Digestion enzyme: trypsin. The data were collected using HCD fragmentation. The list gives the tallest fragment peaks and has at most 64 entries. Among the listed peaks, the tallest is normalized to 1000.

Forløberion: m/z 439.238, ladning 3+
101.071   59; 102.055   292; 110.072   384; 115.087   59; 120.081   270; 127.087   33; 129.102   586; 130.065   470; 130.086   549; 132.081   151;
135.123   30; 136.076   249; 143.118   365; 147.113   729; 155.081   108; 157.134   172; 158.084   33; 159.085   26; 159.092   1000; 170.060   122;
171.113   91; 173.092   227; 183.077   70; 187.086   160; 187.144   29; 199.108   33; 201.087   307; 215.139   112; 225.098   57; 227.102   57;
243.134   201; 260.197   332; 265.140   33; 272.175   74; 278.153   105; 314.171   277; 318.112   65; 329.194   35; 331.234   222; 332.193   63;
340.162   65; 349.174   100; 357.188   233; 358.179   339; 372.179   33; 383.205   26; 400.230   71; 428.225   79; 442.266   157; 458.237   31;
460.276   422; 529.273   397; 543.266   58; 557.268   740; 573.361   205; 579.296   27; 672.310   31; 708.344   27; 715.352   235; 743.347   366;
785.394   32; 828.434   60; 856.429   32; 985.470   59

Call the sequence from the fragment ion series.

Precursor at m/z 439.238 and 3+, hence neutral mass 1314.692 Da.

y series from the C-terminal end, starting value H2O + H+ (19.018):
y1 147.113: +128.095 = K
y2 260.197: +113.084 = L/I
y3 331.234: +71.037 = A
y4 460.276: +129.042 = E
y5 573.361: +113.085 = L/I
Intact peptide (MH+) less the final y ion: 742.34 = unidentified residues

Start at 1.007 (a proton) and follow the b series from the N-terminus:
b2 201.087: +200.080 = a gap consistent with A + E
b3 357.188: +156.101 = R
b4 428.225: +71.037 = A
b5 557.268: +129.043 = E
b6 743.347: +186.079 = W
b7 856.429: +113.082 = L/I
b8 985.470: +129.041 = E
From the last b ion to the whole peptide (MH+, less water): 312.22 = perhaps R + R

What the steps support is <200.080>RAEWLEALK; they leave the rest open. Read L as L or I.

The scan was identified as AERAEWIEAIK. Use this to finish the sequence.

200.080 = AE (calculated 200.080)
Total: 1314.693 Da calculated, 1314.692 Da from the precursor.

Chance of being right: 99%
Identified fragments: y1 147.113, y2 260.197, y3 331.234, y4 460.276, y5 573.361, b2 201.087, b3 357.188, b4 428.225, b5 557.268, b6 743.347, b6^2 372.179, b7 856.429, b8 985.470, y1-H2O 129.102, y1-NH3 130.086, y4-H2O 442.266, b2-H2O 183.077, b3-NH3 340.162, a2 173.092, a3 329.194, a4 400.230, a5 529.273, a6 715.352, a7 828.434, int IE-CO 215.139, int IE 243.134, int IEA 314.171, int RAEW 543.266, imm. E 102.055, imm. W 159.092